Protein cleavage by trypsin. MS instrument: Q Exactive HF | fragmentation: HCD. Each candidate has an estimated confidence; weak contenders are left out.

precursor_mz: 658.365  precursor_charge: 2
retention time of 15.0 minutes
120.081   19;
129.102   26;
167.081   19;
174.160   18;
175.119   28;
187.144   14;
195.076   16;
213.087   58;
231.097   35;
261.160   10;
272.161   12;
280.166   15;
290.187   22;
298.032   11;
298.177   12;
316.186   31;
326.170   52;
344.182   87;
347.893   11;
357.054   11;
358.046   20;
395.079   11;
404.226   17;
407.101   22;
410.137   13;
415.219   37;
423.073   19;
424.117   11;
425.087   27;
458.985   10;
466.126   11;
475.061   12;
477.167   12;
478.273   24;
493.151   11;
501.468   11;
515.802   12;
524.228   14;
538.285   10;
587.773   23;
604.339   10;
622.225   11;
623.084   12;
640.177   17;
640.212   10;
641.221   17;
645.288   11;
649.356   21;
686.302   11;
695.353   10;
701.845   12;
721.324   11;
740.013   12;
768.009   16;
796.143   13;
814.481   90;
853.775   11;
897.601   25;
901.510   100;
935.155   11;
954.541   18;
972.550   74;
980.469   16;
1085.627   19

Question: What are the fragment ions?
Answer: y1 +R (175.119) | y4 +AGT (404.226) | y6 +SI (604.339) | y8 +PL (814.481) | y9 +S (901.510) | y10 +A (972.550) | y11 +L (1085.627) | b2 +[+42.0106]-ST (231.097) | b3 +L (344.182) | b4 +A (415.219) | y10-H2O (954.541) | b2-H2O (213.087) | b3-H2O (326.170) | a3 (316.186) | parent-H2O²⁺ (649.356) | int(LAS) (272.161) | int(SPL-H2O) (280.166) | int(SPL) (298.177)

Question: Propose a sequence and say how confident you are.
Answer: [+42.0106]-STLASPLSIAGTR
Estimated probability: 99%

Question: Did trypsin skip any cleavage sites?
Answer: It has none.